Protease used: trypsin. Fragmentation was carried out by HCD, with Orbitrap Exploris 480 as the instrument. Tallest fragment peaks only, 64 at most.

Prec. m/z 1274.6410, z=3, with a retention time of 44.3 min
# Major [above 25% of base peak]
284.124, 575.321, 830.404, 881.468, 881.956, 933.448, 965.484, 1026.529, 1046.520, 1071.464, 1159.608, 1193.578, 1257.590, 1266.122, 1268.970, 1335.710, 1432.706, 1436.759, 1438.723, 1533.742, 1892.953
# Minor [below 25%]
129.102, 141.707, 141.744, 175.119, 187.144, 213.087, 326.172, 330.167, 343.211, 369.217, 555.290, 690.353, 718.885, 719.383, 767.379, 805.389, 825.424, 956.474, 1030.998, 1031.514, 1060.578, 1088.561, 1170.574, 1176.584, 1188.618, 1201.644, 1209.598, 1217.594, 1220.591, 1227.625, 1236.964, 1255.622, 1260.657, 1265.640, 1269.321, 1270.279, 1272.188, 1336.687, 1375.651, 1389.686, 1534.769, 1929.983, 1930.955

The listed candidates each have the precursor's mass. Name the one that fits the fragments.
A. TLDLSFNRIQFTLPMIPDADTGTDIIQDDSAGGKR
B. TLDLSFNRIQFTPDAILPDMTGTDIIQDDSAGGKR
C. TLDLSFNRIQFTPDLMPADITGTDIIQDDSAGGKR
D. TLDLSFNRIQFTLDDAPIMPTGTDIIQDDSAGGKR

C fits best. Series b and y, matched ions: 17 for A, 17 for B, 23 for C and 17 for D.

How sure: high
Fragment ions:
y1	175.119
y6	575.321
y7	690.353
y8	805.389
y9	933.448
y10	1046.520
y11	1159.608
y14	1432.706
y15	1533.742
y15²⁺	767.379
y19	1929.983
y19²⁺	965.484
y20²⁺	1030.998
y23²⁺	1193.578
b3	330.167
b9	1060.578
b10	1188.618
b11	1335.710
b12	1436.759
b12²⁺	718.885
b15²⁺	881.468
b16	1892.953
b19²⁺	1088.561
y3-NH3	343.211
y12-NH3	1257.590
y19-H2O²⁺	956.474
b23-H2O²⁺	1265.640
b23-NH3²⁺	1266.122
a2	187.144
prec-NH3³⁺	1268.970
int. PD	213.087
int. PAD	284.124
int. PDL	326.172
b12²⁺ iso1	719.383